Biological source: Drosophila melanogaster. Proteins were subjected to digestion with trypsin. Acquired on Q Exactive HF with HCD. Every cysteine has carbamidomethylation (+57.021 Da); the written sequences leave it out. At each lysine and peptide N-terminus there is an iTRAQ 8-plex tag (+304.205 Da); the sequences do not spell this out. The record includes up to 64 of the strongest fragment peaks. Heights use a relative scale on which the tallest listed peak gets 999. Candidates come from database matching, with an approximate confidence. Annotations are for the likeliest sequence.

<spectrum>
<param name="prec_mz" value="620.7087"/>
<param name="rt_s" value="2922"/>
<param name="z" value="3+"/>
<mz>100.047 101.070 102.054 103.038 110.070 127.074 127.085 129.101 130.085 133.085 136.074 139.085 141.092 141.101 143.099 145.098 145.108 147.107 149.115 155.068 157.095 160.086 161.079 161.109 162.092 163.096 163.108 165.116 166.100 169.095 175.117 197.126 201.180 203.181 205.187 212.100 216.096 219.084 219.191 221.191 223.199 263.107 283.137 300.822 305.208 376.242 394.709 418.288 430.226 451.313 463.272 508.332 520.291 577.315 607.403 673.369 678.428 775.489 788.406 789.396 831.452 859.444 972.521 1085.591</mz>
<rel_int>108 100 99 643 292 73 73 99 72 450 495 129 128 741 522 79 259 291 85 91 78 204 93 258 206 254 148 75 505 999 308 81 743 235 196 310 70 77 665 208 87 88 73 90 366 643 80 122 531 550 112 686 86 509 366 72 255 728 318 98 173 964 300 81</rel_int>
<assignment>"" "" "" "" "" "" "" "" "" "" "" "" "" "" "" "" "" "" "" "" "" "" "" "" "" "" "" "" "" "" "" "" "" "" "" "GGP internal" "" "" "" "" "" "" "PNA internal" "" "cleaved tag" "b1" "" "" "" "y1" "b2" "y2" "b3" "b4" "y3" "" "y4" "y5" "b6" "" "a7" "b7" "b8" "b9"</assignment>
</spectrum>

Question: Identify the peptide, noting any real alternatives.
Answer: ASGGPNALLPAVGK
Conf.: 99%

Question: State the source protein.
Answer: Heat shock protein 27 (Hsp27, P02518), residues 74 to 87.

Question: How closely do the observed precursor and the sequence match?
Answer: theoretical_mz=620.7103; error=-2.5 ppm.

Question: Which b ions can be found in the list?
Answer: b1, b2, b3, b4, b6, b7, b8 and b9.

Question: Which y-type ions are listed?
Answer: y1, y2, y3, y4 and y5.